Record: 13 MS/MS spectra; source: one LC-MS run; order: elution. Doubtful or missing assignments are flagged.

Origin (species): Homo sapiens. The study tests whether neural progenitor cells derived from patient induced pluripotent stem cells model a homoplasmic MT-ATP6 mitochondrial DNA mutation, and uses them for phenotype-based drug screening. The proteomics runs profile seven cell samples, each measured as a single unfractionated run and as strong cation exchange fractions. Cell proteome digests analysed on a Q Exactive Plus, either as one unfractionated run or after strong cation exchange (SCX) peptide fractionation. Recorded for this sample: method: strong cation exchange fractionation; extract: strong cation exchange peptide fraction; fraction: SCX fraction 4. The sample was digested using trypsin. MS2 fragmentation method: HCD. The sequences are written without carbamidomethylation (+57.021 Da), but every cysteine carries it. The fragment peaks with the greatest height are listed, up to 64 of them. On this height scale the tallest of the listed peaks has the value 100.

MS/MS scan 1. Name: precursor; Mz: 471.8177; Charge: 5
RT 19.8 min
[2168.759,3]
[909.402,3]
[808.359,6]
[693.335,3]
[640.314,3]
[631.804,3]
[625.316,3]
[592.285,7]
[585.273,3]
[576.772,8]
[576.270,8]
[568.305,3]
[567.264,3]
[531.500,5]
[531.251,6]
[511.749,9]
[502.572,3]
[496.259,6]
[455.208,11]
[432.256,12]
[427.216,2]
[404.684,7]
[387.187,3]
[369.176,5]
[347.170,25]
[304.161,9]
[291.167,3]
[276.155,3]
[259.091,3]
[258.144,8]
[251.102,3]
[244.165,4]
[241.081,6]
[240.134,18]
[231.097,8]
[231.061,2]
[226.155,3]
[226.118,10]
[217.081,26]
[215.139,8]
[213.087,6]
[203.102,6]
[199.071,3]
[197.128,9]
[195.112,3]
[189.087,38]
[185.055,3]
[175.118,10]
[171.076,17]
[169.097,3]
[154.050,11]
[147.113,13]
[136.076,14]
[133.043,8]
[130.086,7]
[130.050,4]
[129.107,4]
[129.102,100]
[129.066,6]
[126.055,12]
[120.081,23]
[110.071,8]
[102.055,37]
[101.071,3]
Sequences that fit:
  SEEKETEENKELTDTCKER (prob. 0.99)
Precursor error: -1.0 ppm
Share of listed intensity explained: 41%
Order not fixed by the main ion series: S1-E2, E3-N9
Ions assigned:
ion	m/z
imm. E	102.055
imm. C(cam)	133.043
y1	175.118
a2	189.087
b2-18	199.071
b2	217.081
y2	304.161
y5^2	347.170
int EEK-18	369.176
int EEK	387.187
y6^2	404.684
y10^3	427.216
y3	432.256
y7^2	455.208
y8^2	511.749
y9-18^2	567.264
y9^2	576.270
y9^2 iso1	576.772
y4	592.285
y10-17^2	631.804
y10^2	640.314
y5	693.335
y6	808.359
y7	909.402

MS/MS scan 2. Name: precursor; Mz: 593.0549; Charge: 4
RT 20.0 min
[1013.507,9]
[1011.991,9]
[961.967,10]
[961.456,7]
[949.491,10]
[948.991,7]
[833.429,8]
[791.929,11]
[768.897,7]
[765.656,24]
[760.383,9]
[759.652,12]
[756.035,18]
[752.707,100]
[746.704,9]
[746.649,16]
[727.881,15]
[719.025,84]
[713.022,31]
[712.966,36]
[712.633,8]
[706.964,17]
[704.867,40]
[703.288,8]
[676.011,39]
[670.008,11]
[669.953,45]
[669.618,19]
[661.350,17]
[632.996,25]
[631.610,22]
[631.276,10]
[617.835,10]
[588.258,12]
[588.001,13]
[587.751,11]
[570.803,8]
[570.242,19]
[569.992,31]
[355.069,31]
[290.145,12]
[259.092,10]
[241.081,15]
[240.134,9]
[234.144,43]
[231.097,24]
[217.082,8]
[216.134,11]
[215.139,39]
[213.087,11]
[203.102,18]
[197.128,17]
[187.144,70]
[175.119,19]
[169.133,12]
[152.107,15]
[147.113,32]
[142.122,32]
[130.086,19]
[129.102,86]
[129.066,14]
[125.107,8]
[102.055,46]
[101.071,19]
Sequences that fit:
  LTEEGQEKGKEQERPPEAVSK (prob. 0.90)
Precursor error: +1.5 ppm
Share of listed intensity explained: 49%
Order not fixed by the main ion series: G5-E7, G9-E11, Q12-V19
Ions assigned:
ion	m/z
imm. Q	101.071
imm. E	102.055
y1-18	129.102
y1-17	130.086
y1	147.113
a2	187.144
b2-18	197.128
b2	215.139
y2-18	216.134
y2	234.144
y10^2	570.803
y17^3	632.996
y18^3	676.011
y19^3	719.025
y13^2	727.881
y20^3	752.707
y14^2	791.929
y17^2	948.991
y17^2 iso1	949.491
y18^2	1013.507

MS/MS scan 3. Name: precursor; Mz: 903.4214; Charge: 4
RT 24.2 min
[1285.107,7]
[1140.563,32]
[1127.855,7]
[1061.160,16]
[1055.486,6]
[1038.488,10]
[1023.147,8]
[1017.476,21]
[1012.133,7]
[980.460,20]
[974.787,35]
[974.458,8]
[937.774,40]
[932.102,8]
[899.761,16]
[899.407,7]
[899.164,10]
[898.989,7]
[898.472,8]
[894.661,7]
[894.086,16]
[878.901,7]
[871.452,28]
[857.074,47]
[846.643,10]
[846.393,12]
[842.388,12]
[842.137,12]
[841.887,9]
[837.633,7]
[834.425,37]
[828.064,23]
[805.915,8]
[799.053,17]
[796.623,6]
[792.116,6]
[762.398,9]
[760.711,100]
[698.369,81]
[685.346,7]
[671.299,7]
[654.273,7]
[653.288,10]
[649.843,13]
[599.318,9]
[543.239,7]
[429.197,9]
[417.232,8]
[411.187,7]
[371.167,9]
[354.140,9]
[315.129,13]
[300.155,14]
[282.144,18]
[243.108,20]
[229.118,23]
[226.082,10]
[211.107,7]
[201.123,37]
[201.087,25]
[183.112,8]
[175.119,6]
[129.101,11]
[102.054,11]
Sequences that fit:
  EVAENQQNQSSDPEEEKGSQPPPAAESQSSLRR via the M+1 peak (prob. 0.85)
  other (prob. 0.15)
Share of listed intensity explained: 72%
Order not fixed by the main ion series: E1-V2, P13-E14, P22-E26, S27-R32
Ions assigned:
ion	m/z
a1	102.054
y1	175.119
int AE	201.087
a2	201.123
b2-18	211.107
b2	229.118
int NQ	243.108
b3-18	282.144
b3	300.155
int AEN	315.129
int NQQ	371.167
b4-18	411.187
y7^2	417.232
b4	429.197
b5	543.239
y17^3	599.318
y12^2	649.843
b6-18	653.288
b6-17	654.273
b6	671.299
y19^3	685.346
y13^2	698.369
y21^3	760.711
y14^2	762.398
y22^3	799.053
y15^2	805.915
y23^3	828.064
y16^2	834.425
y24^3	857.074
y17^2	898.472
y25^3	899.761
y26^3	937.774
y27^3	980.460
y28^3	1023.147
y29^3	1061.160
y31^3	1127.855
y21^2	1140.563
y24^2	1285.107

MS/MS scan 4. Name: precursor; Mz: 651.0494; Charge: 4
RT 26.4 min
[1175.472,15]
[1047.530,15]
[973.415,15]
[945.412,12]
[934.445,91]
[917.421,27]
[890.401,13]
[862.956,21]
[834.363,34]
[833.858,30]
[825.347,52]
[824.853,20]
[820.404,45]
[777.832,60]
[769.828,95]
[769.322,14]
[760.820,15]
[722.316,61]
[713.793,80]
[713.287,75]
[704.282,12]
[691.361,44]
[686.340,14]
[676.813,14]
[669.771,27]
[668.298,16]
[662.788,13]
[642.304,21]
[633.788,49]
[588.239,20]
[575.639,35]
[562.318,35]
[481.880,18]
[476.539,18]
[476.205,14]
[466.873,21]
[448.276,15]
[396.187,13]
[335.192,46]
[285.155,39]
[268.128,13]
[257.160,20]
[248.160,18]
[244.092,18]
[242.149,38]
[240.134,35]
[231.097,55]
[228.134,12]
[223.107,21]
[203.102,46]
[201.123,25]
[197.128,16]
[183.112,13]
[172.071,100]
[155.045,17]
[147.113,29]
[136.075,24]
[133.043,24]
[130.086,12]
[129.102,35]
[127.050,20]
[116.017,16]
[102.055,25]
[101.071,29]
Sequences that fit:
  TEENKIQHN[Deamidated]GNCQLNEENLSTK (prob. 0.70)
  TEEN[Deamidated]KIQHNGNCQLNEENLSTK (prob. 0.10)
  TEENKIQHNGN[Deamidated]CQLNEENLSTK (prob. 0.10)
  TEENKIQ[Deamidated]HNGNCQLNEENLSTK (prob. 0.05)
Ions assigned under the best match:
ion	m/z
imm. Q	101.071
imm. E	102.055
y1-18	129.102
y1-17	130.086
imm. C(cam)	133.043
y1	147.113
a2	203.102
b2	231.097
y2	248.160
y3	335.192
y4	448.276
b12^3	476.205
b12^3 iso1	476.539
y5	562.318
b11^2	633.788
y6	691.361
b13-17^2	769.322
b13^2	777.832
y7	820.404
y8-17	917.421
y8	934.445
y9	1047.530

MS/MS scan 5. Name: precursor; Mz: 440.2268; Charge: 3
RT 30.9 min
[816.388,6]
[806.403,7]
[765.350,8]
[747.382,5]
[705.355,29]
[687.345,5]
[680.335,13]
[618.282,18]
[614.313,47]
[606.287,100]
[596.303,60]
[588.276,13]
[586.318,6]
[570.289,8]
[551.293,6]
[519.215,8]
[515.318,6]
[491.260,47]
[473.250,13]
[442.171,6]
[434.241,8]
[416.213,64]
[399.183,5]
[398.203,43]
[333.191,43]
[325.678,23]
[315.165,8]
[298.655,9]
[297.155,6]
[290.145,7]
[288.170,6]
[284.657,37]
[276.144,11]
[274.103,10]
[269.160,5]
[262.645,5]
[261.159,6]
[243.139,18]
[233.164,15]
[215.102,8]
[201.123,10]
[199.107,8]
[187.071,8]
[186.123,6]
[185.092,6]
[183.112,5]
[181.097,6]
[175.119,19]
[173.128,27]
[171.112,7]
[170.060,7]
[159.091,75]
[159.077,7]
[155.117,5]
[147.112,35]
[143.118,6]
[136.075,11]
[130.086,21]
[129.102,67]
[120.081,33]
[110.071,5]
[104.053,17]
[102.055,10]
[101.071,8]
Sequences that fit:
  KGETPTVDGTWK (prob. 0.99)
Precursor error: +1.6 ppm
Share of listed intensity explained: 71%
Order not fixed by the main ion series: K1-G2
Ions assigned:
ion	m/z
imm. E	102.055
y1-18	129.102
y1-17	130.086
y1	147.112
int GT	159.077
imm. W	159.091
int TP-28	171.112
int TV-28	173.128
int TP-18	181.097
int TV-18	183.112
b2	186.123
int GE	187.071
int TP	199.107
int TV	201.123
int VD	215.102
int DGT	274.103
b3-18	297.155
b6-18^2	298.655
b3	315.165
y2	333.191
b4-18	398.203
b4-17	399.183
b4	416.213
y3	434.241
y4-18	473.250
y4	491.260
a6	586.318
y5-18	588.276
b6-18	596.303
y5	606.287
b6	614.313
y6-18	687.345
y6	705.355
y7	806.403

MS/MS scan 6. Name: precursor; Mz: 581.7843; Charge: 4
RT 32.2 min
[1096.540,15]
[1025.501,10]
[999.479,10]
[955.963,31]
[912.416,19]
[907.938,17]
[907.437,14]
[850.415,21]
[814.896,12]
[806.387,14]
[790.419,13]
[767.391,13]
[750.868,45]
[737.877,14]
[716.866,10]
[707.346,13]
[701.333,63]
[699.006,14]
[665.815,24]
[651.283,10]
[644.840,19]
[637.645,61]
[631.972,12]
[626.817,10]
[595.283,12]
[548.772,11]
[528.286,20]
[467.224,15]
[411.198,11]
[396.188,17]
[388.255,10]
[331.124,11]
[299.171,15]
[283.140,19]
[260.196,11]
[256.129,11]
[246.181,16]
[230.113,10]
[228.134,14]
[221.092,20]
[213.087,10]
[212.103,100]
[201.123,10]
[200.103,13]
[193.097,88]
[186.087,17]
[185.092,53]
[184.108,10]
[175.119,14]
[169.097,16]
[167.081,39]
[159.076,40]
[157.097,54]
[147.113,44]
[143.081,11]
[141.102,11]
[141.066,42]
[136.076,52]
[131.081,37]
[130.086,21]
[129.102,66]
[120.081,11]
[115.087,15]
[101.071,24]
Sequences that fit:
  ASAPSPNAQVACDHCLKEAAVK (prob. 0.99)
Precursor error: +1.4 ppm
Share of listed intensity explained: 72%
Order not fixed by the main ion series: A1-S2, C12-D13, H14-E18
Ions assigned:
ion	m/z
imm. Q	101.071
int AA-28	115.087
y1-18	129.102
y1-17	130.086
a2	131.081
b2-18	141.066
int AP-28	141.102
int AA	143.081
y1	147.113
int PS-28	157.097
b2	159.076
int PS-18	167.081
int AP	169.097
int PS	185.092
int NA	186.087
int AQ	200.103
b3-18	212.103
int QV	228.134
b3	230.113
y2	246.181
int SAP	256.129
int PNA	283.140
int AQV	299.171
y4	388.255
b5-18	396.188
int PNAQ	411.198
int PSPNA	467.224
y9^2	528.286
int PSPNAQ	595.283
y17^3	637.645
y11^2	665.815
y19^3	699.006
y12^2	701.333
y13^2	750.868
y14^2	814.896
y15^2	850.415
y16^2	907.437
y16^2 iso1	907.938
y17^2	955.963
y18^2	999.479

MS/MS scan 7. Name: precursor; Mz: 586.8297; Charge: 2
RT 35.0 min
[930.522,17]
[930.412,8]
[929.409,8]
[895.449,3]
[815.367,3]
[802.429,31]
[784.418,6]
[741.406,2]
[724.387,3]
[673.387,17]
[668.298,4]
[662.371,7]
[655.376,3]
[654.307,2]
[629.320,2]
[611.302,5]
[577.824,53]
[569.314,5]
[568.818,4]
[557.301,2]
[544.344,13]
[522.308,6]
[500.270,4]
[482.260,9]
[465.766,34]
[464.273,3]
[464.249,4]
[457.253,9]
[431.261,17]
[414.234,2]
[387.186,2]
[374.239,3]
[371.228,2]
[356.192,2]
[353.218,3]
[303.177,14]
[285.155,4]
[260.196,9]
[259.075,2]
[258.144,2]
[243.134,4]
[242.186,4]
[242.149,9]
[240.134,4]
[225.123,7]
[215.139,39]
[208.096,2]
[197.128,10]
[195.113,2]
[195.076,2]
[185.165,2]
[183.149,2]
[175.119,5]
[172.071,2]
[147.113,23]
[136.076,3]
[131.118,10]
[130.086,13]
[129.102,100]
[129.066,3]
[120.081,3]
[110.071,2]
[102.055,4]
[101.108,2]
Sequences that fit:
  EIKEEIGNLK (prob. 0.99)
Precursor error: -0.0 ppm
Share of listed intensity explained: 79%
Order not fixed by the main ion series: none
Ions assigned:
ion	m/z
imm. K	101.108
a1	102.055
y1-18	129.102
y1-17	130.086
y1	147.113
int GN	172.071
a2	215.139
b2-18	225.123
int KE-18	240.134
y2-18	242.186
b2	243.134
int KE	258.144
y2	260.196
int IGN	285.155
b3-18	353.218
b3	371.228
y3	374.239
int KEE	387.186
y4-17	414.234
y4	431.261
y8-17^2	457.253
y8^2	465.766
b4-18	482.260
b4	500.270
y9^2	522.308
y5	544.344
precursor-18^2	577.824
b5-18	611.302
b5	629.320
y6-18	655.376
y6	673.387
b6-18	724.387
y7-18	784.418
y7	802.429
b8-18	895.449
y8	930.522

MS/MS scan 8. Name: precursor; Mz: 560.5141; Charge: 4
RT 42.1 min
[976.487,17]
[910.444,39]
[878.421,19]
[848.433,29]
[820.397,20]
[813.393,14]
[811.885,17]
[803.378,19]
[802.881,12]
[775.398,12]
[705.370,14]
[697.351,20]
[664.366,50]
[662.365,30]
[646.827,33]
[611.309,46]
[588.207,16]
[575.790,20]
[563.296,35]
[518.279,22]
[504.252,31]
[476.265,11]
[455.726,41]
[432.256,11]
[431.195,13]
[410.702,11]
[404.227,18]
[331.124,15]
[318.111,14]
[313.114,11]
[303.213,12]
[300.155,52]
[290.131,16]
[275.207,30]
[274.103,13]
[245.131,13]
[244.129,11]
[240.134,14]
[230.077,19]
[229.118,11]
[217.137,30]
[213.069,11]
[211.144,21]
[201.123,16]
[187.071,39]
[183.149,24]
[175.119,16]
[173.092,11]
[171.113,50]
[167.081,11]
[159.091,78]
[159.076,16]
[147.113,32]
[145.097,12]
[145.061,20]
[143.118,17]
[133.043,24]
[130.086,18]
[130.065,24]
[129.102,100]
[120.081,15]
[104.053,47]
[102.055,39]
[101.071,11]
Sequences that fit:
  LGEMWN[Deamidated]NTAADDKQPYEKK (prob. 0.50)
  LGEMWNN[Deamidated]TAADDKQPYEKK (prob. 0.50)
Ions assigned under the best match:
ion	m/z
imm. Q	101.071
imm. E	102.055
imm. M	104.053
y1-18	129.102
y1-17	130.086
a2	143.118
y1	147.113
imm. W	159.091
b2	171.113
int TAA	244.129
y2	275.207
b3	300.155
int N[Deamidated]NT-18	313.114
int GEM	318.111
int N[Deamidated]NT	331.124
b4	431.195
y8^2	518.279
y9^2	575.790
y10^2	611.309
y11^2	646.827
y5	664.366
y12^2	697.351
y6-17	775.398
y14-18^2	802.881
y14-17^2	803.378
y14^2	811.885

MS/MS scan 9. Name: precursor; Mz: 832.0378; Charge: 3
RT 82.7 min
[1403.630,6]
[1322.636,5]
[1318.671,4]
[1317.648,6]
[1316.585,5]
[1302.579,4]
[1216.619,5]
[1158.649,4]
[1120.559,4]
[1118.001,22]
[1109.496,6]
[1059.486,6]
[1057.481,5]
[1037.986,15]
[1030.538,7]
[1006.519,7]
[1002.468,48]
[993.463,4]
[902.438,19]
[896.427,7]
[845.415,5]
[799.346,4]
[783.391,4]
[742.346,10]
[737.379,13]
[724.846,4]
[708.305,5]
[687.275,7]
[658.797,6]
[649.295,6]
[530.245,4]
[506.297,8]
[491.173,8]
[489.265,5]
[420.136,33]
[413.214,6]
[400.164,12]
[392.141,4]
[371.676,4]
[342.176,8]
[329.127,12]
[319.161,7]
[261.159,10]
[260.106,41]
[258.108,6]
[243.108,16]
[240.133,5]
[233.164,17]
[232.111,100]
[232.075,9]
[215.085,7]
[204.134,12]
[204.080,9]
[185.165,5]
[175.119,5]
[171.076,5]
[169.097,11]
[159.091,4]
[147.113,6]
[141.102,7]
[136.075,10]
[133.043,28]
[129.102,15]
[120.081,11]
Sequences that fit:
  CVCAPDCSNITWKGPVCGLDGK (prob. 0.99)
Precursor error: +0.3 ppm
Share of listed intensity explained: 67%
Order not fixed by the main ion series: C1-V2, P5-D6, C7-I10, P15-V16, G18-L19
Ions assigned:
ion	m/z
y1-18	129.102
a1	133.043
int AP-28	141.102
y1	147.113
imm. W	159.091
int AP	169.097
int CA-28	204.080
y2	204.134
int CA	232.075
a2	232.111
b2	260.106
y3	319.161
int CAP	329.127
a3	392.141
b3	420.136
y5	489.265
b4	491.173
y6	649.295
int PDCSNI	687.275
y8	845.415
y16^2	896.427
y9	902.438
y18-18^2	993.463
y18^2	1002.468
y10	1030.538
y19^2	1037.986
y20-17^2	1109.496
y20^2	1118.001
y11	1216.619
y12	1317.648

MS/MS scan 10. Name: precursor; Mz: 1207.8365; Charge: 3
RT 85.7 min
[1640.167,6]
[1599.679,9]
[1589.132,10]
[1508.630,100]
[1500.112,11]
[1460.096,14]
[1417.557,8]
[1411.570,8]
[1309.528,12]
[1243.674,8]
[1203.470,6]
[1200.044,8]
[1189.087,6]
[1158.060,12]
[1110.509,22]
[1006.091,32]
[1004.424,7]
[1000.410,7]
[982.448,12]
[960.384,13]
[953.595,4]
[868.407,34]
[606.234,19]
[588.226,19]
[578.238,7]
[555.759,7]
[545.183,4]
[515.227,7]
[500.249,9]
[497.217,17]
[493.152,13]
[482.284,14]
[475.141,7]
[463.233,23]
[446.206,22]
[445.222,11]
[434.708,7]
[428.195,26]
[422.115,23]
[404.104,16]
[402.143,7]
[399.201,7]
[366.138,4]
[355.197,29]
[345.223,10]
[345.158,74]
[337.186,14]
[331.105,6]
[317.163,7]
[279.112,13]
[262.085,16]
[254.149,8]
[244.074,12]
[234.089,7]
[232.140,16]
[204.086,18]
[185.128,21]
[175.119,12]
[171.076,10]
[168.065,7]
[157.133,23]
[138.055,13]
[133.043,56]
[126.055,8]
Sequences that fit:
  AICTCPPGFTGGACDQDVDECSIGANPCEHLGR (prob. 0.90)
Precursor error: +0.8 ppm
Share of listed intensity explained: 65%
Order not fixed by the main ion series: A1-I2, G8-F9, T10-I23, G24-A25, P27-E29
Ions assigned:
ion	m/z
imm. C(cam)	133.043
a2	157.133
y1	175.119
b2	185.128
y2	232.140
int CT-28	234.089
int CT-18	244.074
int CT	262.085
a3	317.163
b3	345.158
y3	345.223
int PPGF	399.201
int CTC-18	404.104
int CTC	422.115
b4-18	428.195
y7^2	434.708
b4	446.206
y4	482.284
int PPGFT	500.249
y10^2	555.759
a5	578.238
b5-18	588.226
b5	606.234
y7	868.407
y8	982.448
b9	1004.424
y10	1110.509
y24^2	1309.528
y26^2	1411.570
y27^2	1460.096
y28-17^2	1500.112
y28^2	1508.630

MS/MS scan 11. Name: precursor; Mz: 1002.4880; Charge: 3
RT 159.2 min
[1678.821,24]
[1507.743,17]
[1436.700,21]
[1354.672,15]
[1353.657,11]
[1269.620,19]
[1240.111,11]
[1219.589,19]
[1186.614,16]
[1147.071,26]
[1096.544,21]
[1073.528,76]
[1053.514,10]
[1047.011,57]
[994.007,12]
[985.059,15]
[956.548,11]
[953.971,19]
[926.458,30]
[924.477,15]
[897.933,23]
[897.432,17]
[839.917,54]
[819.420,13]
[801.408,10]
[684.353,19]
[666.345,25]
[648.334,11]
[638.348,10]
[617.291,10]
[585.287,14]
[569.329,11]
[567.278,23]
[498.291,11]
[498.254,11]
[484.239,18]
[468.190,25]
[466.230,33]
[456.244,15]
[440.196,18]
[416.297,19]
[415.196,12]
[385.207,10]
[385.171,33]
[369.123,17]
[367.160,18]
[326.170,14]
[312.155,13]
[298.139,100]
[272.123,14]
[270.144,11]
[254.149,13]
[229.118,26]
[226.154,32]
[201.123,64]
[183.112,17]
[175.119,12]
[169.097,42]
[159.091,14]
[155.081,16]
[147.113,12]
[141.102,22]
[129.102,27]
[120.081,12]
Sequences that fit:
  EVPAESVTVWIDPLDATQEYTEDLRK via the M+1 peak (prob. 0.90)
Share of listed intensity explained: 47%
Order not fixed by the main ion series: E1-V2, A4-E5, S6-V7, P13-D15, A16-Q18, Y20-D23, L24-R25
Ions assigned:
ion	m/z
y1-18	129.102
y1	147.113
imm. W	159.091
a2	201.123
b2	229.118
int PAE	298.139
b3	326.170
int PAES	385.171
int WID	415.196
y3	416.297
int PAESV	484.239
int PLDAT	498.254
int PAESVT	585.287
y14^2	839.917
y15^2	897.432
y15^2 iso1	897.933
y7	924.477
y16^2	953.971
y17^2	1047.011
y8	1053.514
y18^2	1096.544
y19^2	1147.071
y21^2	1240.111
y11	1353.657
y14	1678.821

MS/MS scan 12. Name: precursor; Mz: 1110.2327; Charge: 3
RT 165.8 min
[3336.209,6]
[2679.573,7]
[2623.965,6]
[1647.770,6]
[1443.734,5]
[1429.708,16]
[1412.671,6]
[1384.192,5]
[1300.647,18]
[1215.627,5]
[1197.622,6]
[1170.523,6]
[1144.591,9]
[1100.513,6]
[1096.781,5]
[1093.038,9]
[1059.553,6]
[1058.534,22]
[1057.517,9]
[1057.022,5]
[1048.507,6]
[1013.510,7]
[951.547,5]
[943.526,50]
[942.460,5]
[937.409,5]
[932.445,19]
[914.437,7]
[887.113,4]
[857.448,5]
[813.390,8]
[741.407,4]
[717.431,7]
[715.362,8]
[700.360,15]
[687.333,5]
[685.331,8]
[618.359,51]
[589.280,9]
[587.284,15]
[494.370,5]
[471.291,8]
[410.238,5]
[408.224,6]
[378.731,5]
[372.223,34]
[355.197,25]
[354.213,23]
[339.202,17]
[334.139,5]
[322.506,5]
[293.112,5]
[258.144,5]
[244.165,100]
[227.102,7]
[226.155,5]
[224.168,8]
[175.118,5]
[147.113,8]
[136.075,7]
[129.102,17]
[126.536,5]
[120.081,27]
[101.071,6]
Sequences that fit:
  VAASASLSNMVLAPLQSMQQNQDPEVFVQPK via the M+1 peak (prob. 0.45)
  VAASASLSNMVLAPLQSMQQ[Deamidated]NQDPEVFVQPK (prob. 0.40)
  other (prob. 0.15)
Ions assigned under the best match:
ion	m/z
imm. Q	101.071
imm. F	120.081
y1-18	129.102
y1	147.113
y2-18	226.155
int PE	227.102
y2	244.165
int PLQ	339.202
y3-18	354.213
y3-17	355.197
y3	372.223
int APLQ	410.238
y4	471.291
y5	618.359
int PLQSMQ	685.331
int PEVFVQ	700.360
y6	717.431
b10-18	914.437
b10	932.445
y8	943.526
b11-18	1013.510
y18-17^2	1048.507
y18^2	1057.022
y18^2 iso1	1057.517
y9	1058.534
b12	1144.591
b13-18	1197.622
b13	1215.627
y11	1300.647

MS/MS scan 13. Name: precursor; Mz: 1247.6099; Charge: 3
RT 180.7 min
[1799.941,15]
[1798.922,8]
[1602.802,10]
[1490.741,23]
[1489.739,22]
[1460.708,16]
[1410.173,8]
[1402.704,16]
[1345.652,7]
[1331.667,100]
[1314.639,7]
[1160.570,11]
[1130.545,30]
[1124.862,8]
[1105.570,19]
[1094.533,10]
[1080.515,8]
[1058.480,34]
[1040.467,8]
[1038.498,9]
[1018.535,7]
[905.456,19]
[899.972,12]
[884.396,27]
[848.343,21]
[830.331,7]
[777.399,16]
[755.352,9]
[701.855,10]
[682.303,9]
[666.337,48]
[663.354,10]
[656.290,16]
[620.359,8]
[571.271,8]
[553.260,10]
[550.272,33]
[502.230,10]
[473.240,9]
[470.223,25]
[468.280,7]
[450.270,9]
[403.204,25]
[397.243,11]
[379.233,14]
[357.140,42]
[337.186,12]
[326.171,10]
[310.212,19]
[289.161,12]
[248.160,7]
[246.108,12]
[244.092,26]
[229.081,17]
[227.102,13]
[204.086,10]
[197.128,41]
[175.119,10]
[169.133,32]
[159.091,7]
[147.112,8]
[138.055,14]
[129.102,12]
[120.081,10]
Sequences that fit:
  QMLESSGDPLPLSDQDVEPVLSAPESLQNLFNNR via the M+1 peak (prob. 0.90)
Share of listed intensity explained: 66%
Order not fixed by the main ion series: Q1-E4, S5-D8, P9-L10, P11-E18, P19-L21, P24-E25
Ions assigned:
ion	m/z
imm. F	120.081
int PV-28	169.133
y1	175.119
int PV	197.128
int EP	227.102
int DQ	244.092
y2	289.161
int PVL	310.212
int DPL	326.171
int SGDP	357.140
int PVLS	397.243
y3	403.204
int PVLSA	468.280
b4	502.230
y4	550.272
int PLSDQD	656.290
y5	663.354
y11^2	666.337
y12^2	701.855
y6	777.399
b8-18	830.331
b8	848.343
y16^2	899.972
y7	905.456
y8	1018.535
b10-18	1040.467
b10	1058.480
y9	1105.570
y11-17	1314.639
y11	1331.667
y12	1402.704
y13	1489.739
y13 iso1	1490.741